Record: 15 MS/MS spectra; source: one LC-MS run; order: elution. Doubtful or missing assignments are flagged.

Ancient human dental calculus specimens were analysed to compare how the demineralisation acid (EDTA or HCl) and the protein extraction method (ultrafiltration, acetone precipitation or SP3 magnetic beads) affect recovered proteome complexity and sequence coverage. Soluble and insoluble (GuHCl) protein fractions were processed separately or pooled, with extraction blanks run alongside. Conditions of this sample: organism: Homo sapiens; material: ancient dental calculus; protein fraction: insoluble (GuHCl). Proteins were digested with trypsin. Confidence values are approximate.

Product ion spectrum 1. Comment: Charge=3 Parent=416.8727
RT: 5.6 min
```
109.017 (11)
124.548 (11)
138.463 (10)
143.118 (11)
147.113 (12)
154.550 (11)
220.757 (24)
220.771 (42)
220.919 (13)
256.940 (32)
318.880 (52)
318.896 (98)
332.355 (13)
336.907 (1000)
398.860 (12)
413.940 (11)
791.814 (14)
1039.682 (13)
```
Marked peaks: -
Sequence: unassigned

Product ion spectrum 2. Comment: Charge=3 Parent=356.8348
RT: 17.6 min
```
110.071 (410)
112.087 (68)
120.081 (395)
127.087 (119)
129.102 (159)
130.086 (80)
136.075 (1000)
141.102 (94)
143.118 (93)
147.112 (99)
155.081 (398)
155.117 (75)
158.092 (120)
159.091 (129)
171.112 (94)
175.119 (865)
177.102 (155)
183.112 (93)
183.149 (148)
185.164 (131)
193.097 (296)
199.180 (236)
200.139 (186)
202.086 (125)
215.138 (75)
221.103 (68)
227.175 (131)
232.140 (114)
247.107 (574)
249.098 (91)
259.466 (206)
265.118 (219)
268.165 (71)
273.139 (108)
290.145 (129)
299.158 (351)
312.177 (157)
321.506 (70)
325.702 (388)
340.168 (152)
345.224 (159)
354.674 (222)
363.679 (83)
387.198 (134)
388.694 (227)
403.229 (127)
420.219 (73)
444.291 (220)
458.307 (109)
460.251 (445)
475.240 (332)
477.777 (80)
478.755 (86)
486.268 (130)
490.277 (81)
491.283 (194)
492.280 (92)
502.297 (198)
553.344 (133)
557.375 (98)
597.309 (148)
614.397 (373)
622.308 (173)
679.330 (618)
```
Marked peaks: 110.071 immonium H, 112.087 immonium R-NH3, 120.081 immonium F, 136.075 immonium Y, 158.092 y1-NH3, 175.119 y1, 259.466 y6 3+, 265.118 a2, 312.177 y2, 340.168 y5 2+, 388.694 y6 2+, 475.240 y3, 622.308 y4, 679.330 y5
Sequence: EYPGFYHR, 98%
Error: +0.1 ppm; Matched intensity: 38%; Backbone bonds with an ion: 6 of 7; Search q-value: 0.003

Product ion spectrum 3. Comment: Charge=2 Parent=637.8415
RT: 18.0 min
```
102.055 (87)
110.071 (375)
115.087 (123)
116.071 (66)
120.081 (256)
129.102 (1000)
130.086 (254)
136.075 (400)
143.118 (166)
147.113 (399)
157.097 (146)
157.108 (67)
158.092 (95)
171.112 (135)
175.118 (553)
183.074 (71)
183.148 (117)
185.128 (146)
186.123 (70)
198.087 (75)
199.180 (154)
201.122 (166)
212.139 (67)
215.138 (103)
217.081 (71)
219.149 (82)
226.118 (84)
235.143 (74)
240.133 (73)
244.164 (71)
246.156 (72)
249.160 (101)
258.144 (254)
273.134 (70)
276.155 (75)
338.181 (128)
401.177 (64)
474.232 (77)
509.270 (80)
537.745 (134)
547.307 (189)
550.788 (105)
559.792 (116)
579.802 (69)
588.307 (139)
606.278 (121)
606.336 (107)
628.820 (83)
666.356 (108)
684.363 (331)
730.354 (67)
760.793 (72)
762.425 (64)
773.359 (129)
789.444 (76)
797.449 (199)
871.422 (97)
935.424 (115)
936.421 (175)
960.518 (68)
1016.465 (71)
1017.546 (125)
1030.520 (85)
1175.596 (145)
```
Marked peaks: 102.055 immonium E, 110.071 immonium H, 129.102 a2, 130.086 y1-NH3, 136.075 immonium Y, 143.118 internal GI-CO, 147.113 y1, 157.097 b2, 171.112 internal GI, 240.133 b3-H2O, 258.144 b3, 276.155 y2, 509.270 y9 2+, 547.307 y5, 550.788 y10-H2O 2+, 559.792 y10 2+, 588.307 y11 2+, 666.356 y6-H2O, 684.363 y6, 797.449 y7, 960.518 y8, 1175.596 y11
Sequence: VGTGYLHTGIEK, 99%
Error: +1.4 ppm; Matched intensity: 51%; Backbone bonds with an ion: 9 of 11; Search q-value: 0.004

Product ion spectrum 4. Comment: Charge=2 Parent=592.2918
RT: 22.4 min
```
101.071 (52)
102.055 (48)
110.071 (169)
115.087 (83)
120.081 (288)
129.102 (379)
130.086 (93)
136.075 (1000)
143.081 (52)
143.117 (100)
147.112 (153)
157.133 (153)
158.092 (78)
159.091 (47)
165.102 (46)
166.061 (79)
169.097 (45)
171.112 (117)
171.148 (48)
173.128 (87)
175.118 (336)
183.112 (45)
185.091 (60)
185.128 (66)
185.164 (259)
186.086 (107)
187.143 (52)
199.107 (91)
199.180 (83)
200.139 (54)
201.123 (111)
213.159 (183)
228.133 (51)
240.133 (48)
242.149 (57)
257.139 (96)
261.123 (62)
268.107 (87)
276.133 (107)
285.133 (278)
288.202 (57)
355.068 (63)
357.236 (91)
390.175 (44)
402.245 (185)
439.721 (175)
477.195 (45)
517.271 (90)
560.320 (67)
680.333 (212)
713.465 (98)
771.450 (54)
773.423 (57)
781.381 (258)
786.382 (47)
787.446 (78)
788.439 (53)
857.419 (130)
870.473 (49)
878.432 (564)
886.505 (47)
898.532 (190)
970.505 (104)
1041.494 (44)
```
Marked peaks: 115.087 a2, 136.075 immonium Y, 143.081 b2, 158.092 y1-NH3, 175.118 y1, 228.133 internal VGA, 402.245 y4, 439.721 y8 2+, 477.195 internal PTYD, 517.271 y5, 680.333 y6, 781.381 y7, 878.432 y8, 1041.494 y9
Sequence: AAYPTYDVGAR, 98%
Error: +1.8 ppm; Matched intensity: 39%; Backbone bonds with an ion: 7 of 10; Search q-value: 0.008

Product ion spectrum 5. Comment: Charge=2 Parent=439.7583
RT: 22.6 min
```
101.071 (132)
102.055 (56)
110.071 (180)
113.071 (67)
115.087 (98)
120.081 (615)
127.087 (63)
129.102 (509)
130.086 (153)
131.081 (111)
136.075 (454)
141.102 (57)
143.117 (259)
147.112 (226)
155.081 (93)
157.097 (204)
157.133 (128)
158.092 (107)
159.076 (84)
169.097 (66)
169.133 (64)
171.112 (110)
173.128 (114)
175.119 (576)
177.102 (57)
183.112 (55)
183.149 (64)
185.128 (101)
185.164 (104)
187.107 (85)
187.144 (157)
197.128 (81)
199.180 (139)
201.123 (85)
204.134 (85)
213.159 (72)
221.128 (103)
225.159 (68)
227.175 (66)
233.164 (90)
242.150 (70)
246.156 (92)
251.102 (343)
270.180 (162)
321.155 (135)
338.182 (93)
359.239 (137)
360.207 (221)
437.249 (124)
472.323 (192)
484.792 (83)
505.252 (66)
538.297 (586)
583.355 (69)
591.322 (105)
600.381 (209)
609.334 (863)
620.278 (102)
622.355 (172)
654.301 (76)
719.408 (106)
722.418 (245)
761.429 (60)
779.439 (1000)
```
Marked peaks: 129.102 a2, 136.075 immonium Y, 143.117 internal GL-CO, 157.097 b2, 157.133 internal LA-CO, 158.092 y1-NH3, 171.112 internal GL, 173.128 internal TV-CO, 175.119 y1, 183.112 internal TV-H2O, 185.128 internal LA, 201.123 internal TV, 242.150 internal GLA, 270.180 b3, 321.155 y2-NH3, 338.182 y2, 437.249 y3, 538.297 y4, 591.322 y5-H2O, 609.334 y5, 722.418 y6, 761.429 y7-H2O, 779.439 y7
Sequence: VGLATVYR, 99%
Error: -0.1 ppm; Matched intensity: 55%; Backbone bonds with an ion: 7 of 7; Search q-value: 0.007

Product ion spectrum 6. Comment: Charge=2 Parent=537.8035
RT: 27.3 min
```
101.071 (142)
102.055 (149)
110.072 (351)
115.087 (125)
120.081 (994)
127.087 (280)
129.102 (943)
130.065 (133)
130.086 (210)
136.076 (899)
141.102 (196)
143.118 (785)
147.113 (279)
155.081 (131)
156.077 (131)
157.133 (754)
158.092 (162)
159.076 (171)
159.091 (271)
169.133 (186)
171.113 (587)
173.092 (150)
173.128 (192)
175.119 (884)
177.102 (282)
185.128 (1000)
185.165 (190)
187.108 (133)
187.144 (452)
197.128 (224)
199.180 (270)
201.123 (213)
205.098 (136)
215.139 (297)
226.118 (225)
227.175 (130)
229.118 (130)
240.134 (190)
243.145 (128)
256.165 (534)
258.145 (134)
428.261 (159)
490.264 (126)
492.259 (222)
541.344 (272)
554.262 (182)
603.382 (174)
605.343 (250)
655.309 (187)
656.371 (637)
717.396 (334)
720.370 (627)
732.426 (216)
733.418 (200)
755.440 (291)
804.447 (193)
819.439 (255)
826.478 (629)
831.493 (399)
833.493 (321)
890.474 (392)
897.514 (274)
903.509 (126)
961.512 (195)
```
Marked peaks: 157.133 a2, 158.092 y1-NH3, 175.119 y1, 185.128 b2, 256.165 b3, 428.261 y4-CH4SO, 492.259 y4, 541.344 y5-CH4SO, 605.343 y5, 656.371 y6-CH4SO, 720.370 y6, 755.440 y7-CH4SO, 819.439 y7, 826.478 y8-CH4SO, 890.474 y8, 897.514 y9-CH4SO, 961.512 y9
Sequence: IAAVDLAVM[Oxidation]R, 98%
Error: +2.0 ppm; Matched intensity: 37%; Backbone bonds with an ion: 7 of 9; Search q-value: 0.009

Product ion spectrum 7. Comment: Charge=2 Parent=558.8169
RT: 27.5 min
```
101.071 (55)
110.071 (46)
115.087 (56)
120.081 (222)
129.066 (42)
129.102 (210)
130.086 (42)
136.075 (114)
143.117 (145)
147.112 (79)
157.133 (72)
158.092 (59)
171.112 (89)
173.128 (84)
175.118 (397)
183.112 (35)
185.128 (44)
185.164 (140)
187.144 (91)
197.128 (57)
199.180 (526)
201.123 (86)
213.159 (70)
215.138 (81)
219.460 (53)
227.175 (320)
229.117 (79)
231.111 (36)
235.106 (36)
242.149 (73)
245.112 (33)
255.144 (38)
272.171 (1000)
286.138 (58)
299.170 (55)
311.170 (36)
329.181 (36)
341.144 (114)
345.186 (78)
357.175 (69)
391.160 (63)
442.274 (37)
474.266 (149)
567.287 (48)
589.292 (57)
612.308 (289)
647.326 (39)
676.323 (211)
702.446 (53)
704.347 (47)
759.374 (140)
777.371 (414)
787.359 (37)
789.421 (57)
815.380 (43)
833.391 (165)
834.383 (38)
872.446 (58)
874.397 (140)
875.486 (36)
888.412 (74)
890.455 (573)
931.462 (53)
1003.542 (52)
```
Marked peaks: 158.092 y1-NH3, 175.118 y1, 199.180 a2, 227.175 b2, 286.138 internal DAV, 474.266 y4, 589.292 y5, 676.323 y6, 777.371 y7, 872.446 y8-H2O, 890.455 y8, 1003.542 y9
Sequence: LLLTSDAVER, 99%
Error: +0.5 ppm; Matched intensity: 37%; Backbone bonds with an ion: 7 of 9; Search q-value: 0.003

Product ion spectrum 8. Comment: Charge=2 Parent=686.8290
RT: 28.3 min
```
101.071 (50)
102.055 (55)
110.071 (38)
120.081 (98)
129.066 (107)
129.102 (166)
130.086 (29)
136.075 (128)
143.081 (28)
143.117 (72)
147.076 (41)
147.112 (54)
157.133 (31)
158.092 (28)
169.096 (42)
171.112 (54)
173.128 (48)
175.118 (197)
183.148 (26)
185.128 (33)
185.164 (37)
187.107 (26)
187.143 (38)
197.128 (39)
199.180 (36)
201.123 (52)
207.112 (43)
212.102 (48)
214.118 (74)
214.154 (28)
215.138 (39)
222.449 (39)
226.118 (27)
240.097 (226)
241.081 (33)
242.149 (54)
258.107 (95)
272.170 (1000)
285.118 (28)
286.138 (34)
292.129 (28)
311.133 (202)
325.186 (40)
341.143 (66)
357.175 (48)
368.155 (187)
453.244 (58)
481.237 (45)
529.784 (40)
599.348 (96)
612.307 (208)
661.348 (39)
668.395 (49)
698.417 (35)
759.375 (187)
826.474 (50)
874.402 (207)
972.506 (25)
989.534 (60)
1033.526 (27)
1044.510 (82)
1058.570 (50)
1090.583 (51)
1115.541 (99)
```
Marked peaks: 101.071 immonium Q, 102.055 a1, 120.081 immonium F, 129.066 internal AG, 143.117 internal GI-CO, 158.092 y1-NH3, 171.112 internal GI, 175.118 y1, 226.118 internal PQ, 240.097 b2-H2O, 241.081 b2-NH3, 242.149 internal AGI, 258.107 b2, 272.170 y2, 286.138 internal GID, 311.133 b3-H2O, 341.143 internal PQD, 357.175 internal AGID, 368.155 b4-H2O, 481.237 b5-H2O, 612.307 y5, 759.375 y6, 874.402 y7, 1044.510 y9, 1115.541 y10
Sequence: EQAGIDFPQDPR, 99%
Error: +1.1 ppm; Matched intensity: 65%; Backbone bonds with an ion: 7 of 11; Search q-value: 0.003

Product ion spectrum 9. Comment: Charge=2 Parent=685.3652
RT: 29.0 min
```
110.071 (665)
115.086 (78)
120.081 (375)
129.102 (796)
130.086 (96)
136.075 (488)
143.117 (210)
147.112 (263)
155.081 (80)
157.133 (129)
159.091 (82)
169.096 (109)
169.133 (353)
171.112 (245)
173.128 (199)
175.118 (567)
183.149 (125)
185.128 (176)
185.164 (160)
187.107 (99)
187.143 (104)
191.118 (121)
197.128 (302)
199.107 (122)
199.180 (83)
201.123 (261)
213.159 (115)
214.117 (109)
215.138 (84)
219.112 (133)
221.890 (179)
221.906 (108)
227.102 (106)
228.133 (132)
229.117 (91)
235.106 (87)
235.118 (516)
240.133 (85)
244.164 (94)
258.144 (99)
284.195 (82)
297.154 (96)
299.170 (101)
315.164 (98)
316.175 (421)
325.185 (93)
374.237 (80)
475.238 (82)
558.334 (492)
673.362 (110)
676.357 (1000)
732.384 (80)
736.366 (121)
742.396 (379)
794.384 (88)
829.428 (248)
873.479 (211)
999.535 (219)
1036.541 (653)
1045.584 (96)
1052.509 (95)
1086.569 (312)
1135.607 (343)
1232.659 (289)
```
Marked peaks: 110.071 immonium H, 136.075 immonium Y, 169.133 internal PV-CO, 173.128 internal SI-CO, 175.118 y1, 197.128 internal PV, 201.123 internal SI, 214.117 internal VN, 228.133 internal NL, 229.117 internal ID, 235.118 b2, 316.175 b3-H2O, 558.334 y5, 673.362 y6, 676.357 prec-H2O 2+, 794.384 b7-H2O, 873.479 y8, 1036.541 y9, 1135.607 y10, 1232.659 y11
Sequence: HPVYSIDGVNLR, 98%
Error: +0.6 ppm; Matched intensity: 52%; Backbone bonds with an ion: 7 of 11; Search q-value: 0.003

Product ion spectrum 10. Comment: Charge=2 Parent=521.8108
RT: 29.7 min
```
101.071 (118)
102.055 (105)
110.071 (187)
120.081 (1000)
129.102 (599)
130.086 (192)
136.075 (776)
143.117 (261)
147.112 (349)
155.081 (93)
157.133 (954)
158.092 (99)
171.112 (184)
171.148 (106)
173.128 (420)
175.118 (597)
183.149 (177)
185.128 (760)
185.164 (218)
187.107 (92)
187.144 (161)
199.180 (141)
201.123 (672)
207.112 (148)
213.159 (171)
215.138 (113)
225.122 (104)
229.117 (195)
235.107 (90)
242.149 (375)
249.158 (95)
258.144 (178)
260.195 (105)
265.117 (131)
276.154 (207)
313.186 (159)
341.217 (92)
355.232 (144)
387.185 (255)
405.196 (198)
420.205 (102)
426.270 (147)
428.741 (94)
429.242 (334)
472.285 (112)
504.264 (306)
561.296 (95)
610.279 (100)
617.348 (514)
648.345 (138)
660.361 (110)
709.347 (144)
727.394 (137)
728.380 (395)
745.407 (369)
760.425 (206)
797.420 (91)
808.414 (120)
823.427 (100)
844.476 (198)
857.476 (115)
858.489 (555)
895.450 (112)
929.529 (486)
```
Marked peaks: 101.071 immonium Q, 102.055 immonium E, 129.102 y1-H2O, 130.086 y1-NH3, 147.112 y1, 157.133 a2, 185.128 b2, 258.144 y2-H2O, 276.154 y2, 313.186 internal AIQ, 341.217 internal QLV, 355.232 internal IQL, 387.185 y3-H2O, 405.196 y3, 426.270 b4, 504.264 y4, 617.348 y5, 727.394 y6-H2O, 728.380 y6-NH3, 745.407 y6, 858.489 y7, 929.529 y8
Sequence: IAIQLVEEK, 99%
Error: +0.0 ppm; Matched intensity: 45%; Backbone bonds with an ion: 8 of 8; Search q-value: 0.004

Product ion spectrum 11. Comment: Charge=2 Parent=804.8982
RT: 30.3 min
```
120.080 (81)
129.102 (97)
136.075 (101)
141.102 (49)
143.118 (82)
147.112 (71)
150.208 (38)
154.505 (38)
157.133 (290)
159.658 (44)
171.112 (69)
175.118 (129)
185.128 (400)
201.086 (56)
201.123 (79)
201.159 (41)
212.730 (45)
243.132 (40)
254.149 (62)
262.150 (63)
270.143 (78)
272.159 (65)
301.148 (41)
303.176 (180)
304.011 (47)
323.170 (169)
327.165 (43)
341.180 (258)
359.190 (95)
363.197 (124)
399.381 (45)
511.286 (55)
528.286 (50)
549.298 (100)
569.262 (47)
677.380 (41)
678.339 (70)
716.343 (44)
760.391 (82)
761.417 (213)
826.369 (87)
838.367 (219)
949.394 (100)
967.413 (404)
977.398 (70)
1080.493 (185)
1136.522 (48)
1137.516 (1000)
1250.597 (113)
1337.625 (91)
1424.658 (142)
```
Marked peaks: -
Sequence: none found

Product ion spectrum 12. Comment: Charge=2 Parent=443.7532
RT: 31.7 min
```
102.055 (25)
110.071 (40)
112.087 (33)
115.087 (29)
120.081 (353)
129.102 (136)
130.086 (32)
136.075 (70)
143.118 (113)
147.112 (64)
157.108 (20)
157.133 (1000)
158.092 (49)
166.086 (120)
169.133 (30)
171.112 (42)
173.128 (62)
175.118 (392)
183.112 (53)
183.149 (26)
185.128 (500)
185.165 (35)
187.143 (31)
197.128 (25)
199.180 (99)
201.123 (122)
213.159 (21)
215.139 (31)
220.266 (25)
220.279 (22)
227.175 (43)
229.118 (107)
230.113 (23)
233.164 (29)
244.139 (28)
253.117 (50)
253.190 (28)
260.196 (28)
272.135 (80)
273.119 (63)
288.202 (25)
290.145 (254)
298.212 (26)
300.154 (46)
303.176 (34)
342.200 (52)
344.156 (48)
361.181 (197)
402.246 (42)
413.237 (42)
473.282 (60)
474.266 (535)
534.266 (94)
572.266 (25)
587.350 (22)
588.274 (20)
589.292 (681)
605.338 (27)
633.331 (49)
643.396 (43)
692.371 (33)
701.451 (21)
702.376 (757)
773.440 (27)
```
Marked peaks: 112.087 immonium R-NH3, 157.108 y1-H2O, 157.133 a2, 158.092 y1-NH3, 175.118 y1, 185.128 b2, 199.180 internal LL-CO, 201.123 internal LD-CO, 227.175 internal LL, 229.118 internal LD, 272.135 y2-H2O, 273.119 y2-NH3, 290.145 y2, 298.212 b3, 300.154 internal DLA, 342.200 internal LLD, 344.156 y3-NH3, 361.181 y3, 413.237 b4, 474.266 y4, 572.266 y5-NH3, 589.292 y5, 702.376 y6
Sequence: ALLDLADR, 95%
Error: -0.2 ppm; Matched intensity: 71%; Backbone bonds with an ion: 6 of 7; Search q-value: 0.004

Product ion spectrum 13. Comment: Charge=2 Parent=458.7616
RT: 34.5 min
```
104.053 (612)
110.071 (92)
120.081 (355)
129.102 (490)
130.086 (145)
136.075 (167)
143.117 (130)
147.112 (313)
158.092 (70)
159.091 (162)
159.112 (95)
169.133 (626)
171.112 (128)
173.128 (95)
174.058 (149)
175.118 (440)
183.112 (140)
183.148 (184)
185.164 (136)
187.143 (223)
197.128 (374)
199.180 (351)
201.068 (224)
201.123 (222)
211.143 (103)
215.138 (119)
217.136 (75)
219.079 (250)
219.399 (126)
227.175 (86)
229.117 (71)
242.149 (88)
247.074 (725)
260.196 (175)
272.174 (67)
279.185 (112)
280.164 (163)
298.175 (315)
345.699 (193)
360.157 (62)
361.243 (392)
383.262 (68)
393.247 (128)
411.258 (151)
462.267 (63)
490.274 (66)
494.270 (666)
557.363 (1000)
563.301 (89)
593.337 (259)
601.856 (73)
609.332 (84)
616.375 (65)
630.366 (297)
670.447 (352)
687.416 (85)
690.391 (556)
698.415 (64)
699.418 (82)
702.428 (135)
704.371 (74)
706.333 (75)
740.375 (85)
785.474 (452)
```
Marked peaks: 104.053 immonium M, 129.102 y1-H2O, 130.086 y1-NH3, 147.112 y1, 219.079 a2, 247.074 b2, 260.196 y2, 279.185 y5 2+, 280.164 internal PVT-H2O, 298.175 internal PVT, 360.157 b3, 361.243 y3, 411.258 internal LPVT, 557.363 y5, 670.447 y6, 785.474 y7
Sequence: MDLPVTLK, 90%
Error: -1.4 ppm; Matched intensity: 41%; Backbone bonds with an ion: 6 of 7; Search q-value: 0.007

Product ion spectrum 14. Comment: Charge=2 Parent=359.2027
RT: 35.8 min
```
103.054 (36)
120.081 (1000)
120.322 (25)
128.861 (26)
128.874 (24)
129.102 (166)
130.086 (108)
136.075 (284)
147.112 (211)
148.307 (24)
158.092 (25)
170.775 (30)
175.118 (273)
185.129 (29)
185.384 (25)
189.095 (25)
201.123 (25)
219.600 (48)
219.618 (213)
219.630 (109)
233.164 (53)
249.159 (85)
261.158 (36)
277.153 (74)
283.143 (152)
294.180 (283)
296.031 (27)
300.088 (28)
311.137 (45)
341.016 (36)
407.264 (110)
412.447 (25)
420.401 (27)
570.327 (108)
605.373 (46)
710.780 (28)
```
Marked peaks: -
Sequence: no reliable match

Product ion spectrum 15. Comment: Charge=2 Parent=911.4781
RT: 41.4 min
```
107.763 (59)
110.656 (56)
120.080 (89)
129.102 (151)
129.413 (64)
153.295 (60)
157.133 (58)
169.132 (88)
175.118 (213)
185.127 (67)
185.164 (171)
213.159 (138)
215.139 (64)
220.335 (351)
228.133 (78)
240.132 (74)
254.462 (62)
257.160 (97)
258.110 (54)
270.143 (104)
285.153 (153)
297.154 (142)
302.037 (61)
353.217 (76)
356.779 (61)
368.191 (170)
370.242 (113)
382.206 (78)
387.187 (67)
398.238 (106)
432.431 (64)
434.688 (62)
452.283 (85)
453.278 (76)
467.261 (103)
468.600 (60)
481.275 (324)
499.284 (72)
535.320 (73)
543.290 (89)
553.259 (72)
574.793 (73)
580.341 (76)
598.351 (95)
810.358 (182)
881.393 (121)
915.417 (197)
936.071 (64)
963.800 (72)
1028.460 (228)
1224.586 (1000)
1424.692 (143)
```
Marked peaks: 120.080 immonium F, 129.102 y1-H2O, 157.133 a2, 185.127 b2, 285.153 internal AGGV, 370.242 a5, 398.238 b5, 481.275 b6-H2O, 499.284 b6, 543.290 internal PVFAGA, 553.259 y4, 580.341 b7-H2O, 598.351 b7, 810.358 y7, 881.393 y8, 1028.460 y9, 1224.586 y11, 1424.692 y13
Sequence: LAGGVTVPVFAGAEQDYK, 90%
Error: +5.9 ppm; Matched intensity: 49%; Backbone bonds with an ion: 8 of 17; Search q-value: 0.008